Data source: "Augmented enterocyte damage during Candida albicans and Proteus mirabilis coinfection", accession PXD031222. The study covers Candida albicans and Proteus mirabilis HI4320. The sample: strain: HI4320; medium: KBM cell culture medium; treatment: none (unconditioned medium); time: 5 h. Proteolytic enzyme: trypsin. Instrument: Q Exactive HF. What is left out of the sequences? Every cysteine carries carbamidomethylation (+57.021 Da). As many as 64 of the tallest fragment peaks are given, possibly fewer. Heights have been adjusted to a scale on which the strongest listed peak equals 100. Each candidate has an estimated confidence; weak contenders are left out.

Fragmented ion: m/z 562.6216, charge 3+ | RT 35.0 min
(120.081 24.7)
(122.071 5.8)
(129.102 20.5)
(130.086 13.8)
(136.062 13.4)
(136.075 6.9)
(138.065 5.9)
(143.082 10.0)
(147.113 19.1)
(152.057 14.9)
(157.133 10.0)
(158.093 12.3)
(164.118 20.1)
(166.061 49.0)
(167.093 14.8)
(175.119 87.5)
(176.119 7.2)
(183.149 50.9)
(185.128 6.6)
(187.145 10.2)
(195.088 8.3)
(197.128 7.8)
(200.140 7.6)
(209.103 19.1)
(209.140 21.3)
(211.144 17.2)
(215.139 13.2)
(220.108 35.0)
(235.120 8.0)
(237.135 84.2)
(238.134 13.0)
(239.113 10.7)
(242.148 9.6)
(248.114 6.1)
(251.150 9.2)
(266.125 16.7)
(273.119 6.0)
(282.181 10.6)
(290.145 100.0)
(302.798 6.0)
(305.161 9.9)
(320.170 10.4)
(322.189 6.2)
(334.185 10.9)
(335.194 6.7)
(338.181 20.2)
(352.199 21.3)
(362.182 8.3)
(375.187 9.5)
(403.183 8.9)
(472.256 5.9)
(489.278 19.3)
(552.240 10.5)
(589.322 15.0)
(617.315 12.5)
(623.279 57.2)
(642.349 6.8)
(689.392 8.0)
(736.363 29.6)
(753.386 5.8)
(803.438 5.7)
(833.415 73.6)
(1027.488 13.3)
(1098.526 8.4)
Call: VHTLHAGHPIAFDDR
How sure: confident
Not ruled out: none found
Modified residues: none
Precursor error: -0.2 ppm
Cleavages seen: 10 of 14
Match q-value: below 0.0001
Measured neutral mass: 1684.843 Da
Residues whose order the peaks leave open: V1-H2, L4-H5, G7-H8, F12-D13
Ions assigned:
(120.081 24.7) immonium F
(122.071 5.8) unassigned
(129.102 20.5) unassigned
(130.086 13.8) unassigned
(136.062 13.4) unassigned
(136.075 6.9) unassigned
(138.065 5.9) unassigned
(143.082 10.0) unassigned
(147.113 19.1) unassigned
(152.057 14.9) unassigned
(157.133 10.0) int IA-CO
(158.093 12.3) y1-NH3
(164.118 20.1) unassigned
(166.061 49.0) unassigned
(167.093 14.8) int GH-CO
(175.119 87.5) y1
(176.119 7.2) unassigned
(183.149 50.9) int PI-CO
(185.128 6.6) int IA
(187.145 10.2) int TL-CO
(195.088 8.3) int GH
(197.128 7.8) int TL-H2O
(200.140 7.6) unassigned
(209.103 19.1) int HA
(209.140 21.3) a2
(211.144 17.2) int PI
(215.139 13.2) int TL
(220.108 35.0) unassigned
(235.120 8.0) int HP
(237.135 84.2) b2
(238.134 13.0) unassigned
(239.113 10.7) int HT
(242.148 9.6) unassigned
(248.114 6.1) unassigned
(251.150 9.2) int LH
(266.125 16.7) int HAG
(273.119 6.0) y2-NH3
(282.181 10.6) int PIA
(290.145 100.0) y2
(302.798 6.0) unassigned
(305.161 9.9) unassigned
(320.170 10.4) b3-H2O
(322.189 6.2) int LHA
(334.185 10.9) int HTL-H2O
(335.194 6.7) unassigned
(338.181 20.2) b3
(352.199 21.3) int HTL
(362.182 8.3) unassigned
(375.187 9.5) unassigned
(403.183 8.9) int HAGH
(472.256 5.9) unassigned
(489.278 19.3) unassigned
(552.240 10.5) y4
(589.322 15.0) unassigned
(617.315 12.5) unassigned
(623.279 57.2) y5
(642.349 6.8) unassigned
(689.392 8.0) unassigned
(736.363 29.6) y6
(753.386 5.8) unassigned
(803.438 5.7) unassigned
(833.415 73.6) y7
(1027.488 13.3) y9
(1098.526 8.4) y10